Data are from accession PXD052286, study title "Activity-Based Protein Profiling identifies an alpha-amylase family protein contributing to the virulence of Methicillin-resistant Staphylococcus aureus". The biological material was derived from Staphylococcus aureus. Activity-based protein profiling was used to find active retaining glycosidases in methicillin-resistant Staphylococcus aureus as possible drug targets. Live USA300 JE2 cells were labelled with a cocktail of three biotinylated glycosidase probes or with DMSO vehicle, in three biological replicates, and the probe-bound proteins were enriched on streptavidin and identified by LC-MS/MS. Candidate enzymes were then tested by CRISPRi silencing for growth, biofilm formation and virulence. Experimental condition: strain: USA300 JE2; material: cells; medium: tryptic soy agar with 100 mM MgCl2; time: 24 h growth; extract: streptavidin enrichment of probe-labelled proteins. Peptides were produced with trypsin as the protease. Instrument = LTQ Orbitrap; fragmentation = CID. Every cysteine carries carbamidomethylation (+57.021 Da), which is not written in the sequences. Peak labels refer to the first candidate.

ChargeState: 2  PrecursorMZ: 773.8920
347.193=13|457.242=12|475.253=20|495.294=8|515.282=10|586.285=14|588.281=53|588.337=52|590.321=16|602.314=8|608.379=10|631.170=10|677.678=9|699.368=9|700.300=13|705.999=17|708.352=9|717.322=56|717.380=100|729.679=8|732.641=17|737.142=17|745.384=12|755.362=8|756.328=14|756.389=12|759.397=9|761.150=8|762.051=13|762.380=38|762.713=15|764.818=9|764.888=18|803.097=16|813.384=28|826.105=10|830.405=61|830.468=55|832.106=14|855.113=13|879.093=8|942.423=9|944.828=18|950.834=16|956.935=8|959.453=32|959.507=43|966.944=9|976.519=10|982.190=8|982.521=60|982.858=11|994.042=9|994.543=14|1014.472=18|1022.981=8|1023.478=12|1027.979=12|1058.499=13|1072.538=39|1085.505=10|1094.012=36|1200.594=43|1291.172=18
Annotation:
* 347.193 = y3
* 475.253 = y4
* 588.337 = y5
* 717.380 = y6
* 830.468 = y7
* 959.507 = y8
* 588.281 = b5
* 717.322 = b6
* 830.405 = b7
* 959.453 = b8
* 1072.538 = b9
* 1200.594 = b10
* 457.242 = y4-H2O
* 699.368 = y6-H2O
* 700.300 = b6-NH3
* 813.384 = b7-NH3
* 942.423 = b8-NH3
* 764.888 = p-H2O^2+
Ranking:
  TMQNLEIELQSQL [0.99]
Molecular formula: C65H111N17O24S; Share of listed intensity explained: 50%; Bonds covered: 6 of 12; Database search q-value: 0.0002; Taxon: Homo sapiens; Precursor neutral mass: 1545.769 Da; Termini: one end was not made by the enzyme